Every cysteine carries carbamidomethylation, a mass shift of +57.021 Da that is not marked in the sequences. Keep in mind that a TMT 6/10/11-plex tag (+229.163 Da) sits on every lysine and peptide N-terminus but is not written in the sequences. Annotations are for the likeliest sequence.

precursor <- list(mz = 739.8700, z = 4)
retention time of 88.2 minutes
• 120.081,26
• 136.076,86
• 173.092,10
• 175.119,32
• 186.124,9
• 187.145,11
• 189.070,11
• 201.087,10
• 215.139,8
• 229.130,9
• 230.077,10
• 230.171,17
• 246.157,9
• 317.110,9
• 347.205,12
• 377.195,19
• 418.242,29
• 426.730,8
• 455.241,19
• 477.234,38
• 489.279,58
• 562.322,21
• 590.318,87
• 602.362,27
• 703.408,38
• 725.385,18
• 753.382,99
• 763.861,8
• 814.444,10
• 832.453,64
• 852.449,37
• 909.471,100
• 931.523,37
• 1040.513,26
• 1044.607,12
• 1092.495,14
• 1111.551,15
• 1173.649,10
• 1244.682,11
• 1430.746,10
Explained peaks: 136.08 (immonium Y); 173.09 (internal AT); 175.12 (y1); 187.15 (internal TI-CO); 189.07 (internal GM); 201.09 (internal AE); 215.14 (internal TI); 229.13 (y2-NH3); 230.08 (internal DN); 230.17 (intact tag); 246.16 (y2); 317.11 (internal SDN); 347.21 (y3); 418.24 (y4); 477.23 (b2); 489.28 (y5); 562.32 (a3); 590.32 (b3); 602.36 (y6); 703.41 (y7); 725.39 (a4); 753.38 (b4); 814.44 (y8-H2O); 832.45 (y8); 852.45 (b5); 909.47 (b6); 931.52 (y9); 1040.51 (b7); 1044.61 (y10); 1111.55 (b8); 1173.65 (y11); 1244.68 (y12); 1430.75 (y14)
Sequences that fit:
#1 SCLYVGMASDNVDAAELVETIAATAR (99%)
Mods: only the fixed ones; Molecular formula: C122[13C]4H207N32[15N]O44S2; Precursor mass error: -0.4 ppm; Bonds covered: 20 of 25; Source protein: Pyridoxal-dependent decarboxylase domain-containing protein 1 (PDXDC1, Q6P996); Species: Homo sapiens; Neutral mass: 2955.451 Da

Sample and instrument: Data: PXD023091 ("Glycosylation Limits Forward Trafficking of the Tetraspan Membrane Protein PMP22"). The biological source of the sample is Homo sapiens. Sample details: strain: HEK293; material: cell lysate; treatment: anti-myc co-immunoprecipitation (PMP22 bait); extract: anti-myc immunoprecipitate; method: TMT 6-plex, MudPIT LC-MS/MS. Peptides were produced with trypsin as the protease. Fragmentation method: HCD.